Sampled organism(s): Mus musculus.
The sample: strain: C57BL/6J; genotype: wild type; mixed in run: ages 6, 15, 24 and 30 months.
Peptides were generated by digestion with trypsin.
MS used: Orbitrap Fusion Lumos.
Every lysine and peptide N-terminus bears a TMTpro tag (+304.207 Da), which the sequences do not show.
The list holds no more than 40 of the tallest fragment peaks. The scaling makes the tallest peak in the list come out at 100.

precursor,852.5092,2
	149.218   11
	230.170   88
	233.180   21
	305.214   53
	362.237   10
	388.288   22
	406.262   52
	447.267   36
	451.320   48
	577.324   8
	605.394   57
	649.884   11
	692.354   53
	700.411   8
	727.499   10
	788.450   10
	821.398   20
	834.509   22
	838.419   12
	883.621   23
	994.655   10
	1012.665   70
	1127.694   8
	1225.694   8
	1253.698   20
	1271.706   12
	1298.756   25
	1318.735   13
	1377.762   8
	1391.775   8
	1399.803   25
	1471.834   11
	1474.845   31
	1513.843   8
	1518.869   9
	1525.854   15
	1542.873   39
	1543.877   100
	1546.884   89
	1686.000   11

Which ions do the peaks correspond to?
{"y3+": 1012.67, "b4+": 692.35, "intact tag": 305.21, "b1+": 406.26, "y1+": 451.32, "y6+": 1298.76, "y2+": 883.62, "b5+": 821.40, "b6+": 1253.70, "y6++": 649.88, "y3-H2O+": 994.66, "y4+": 1127.69, "b3+": 577.32}

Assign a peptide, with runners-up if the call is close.
TGNDEKK
P(correct): 0.98

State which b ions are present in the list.
b1, b3, b4, b5 and b6.